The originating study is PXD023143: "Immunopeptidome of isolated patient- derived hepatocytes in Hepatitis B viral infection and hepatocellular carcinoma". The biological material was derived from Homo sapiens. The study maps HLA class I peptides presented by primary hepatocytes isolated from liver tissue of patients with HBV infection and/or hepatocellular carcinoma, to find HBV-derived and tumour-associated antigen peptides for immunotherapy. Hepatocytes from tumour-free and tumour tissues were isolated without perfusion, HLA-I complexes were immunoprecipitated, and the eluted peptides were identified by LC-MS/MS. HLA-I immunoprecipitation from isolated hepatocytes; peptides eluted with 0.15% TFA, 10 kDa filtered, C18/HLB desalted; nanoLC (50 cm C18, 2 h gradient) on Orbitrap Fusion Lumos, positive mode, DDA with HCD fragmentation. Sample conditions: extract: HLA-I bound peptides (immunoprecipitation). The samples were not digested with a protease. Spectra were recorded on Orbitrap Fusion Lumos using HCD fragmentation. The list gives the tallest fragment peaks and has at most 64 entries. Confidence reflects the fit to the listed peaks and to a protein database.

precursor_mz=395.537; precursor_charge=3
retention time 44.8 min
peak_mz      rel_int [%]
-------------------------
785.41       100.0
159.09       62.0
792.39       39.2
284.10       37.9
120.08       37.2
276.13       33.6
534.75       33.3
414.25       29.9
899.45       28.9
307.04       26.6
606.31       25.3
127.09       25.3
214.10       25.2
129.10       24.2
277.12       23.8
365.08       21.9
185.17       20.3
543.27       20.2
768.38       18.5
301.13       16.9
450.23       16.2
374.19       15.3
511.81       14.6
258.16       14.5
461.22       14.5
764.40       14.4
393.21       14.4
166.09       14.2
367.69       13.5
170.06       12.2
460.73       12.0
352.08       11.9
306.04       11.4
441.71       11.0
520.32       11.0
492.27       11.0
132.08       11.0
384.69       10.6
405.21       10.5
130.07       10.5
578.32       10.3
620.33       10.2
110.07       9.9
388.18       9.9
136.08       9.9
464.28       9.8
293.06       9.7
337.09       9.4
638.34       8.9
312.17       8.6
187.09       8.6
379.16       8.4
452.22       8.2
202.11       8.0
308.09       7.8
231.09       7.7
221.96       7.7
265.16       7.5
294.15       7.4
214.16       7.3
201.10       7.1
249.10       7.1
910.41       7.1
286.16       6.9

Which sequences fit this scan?
VWNPRTHQF
Confidence in the match: 0.99
Next best: none close

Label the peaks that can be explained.
110.07 -> imm. H, 120.08 -> imm. F, 159.09 -> imm. W, 166.09 -> y1, 258.16 -> a2, 276.13 -> y2-H2O, 277.12 -> y2-NH3, 286.16 -> b2, 294.15 -> y2, 384.69 -> y6-NH3²⁺, 393.21 -> y6²⁺, 441.71 -> y7-NH3²⁺, 450.23 -> y7²⁺, 492.27 -> int(PRTH), 534.75 -> y8-NH3²⁺, 543.27 -> y8²⁺, 620.33 -> int(PRTHQ), 768.38 -> y6-NH3, 785.41 -> y6, 899.45 -> y7

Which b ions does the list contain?
b2.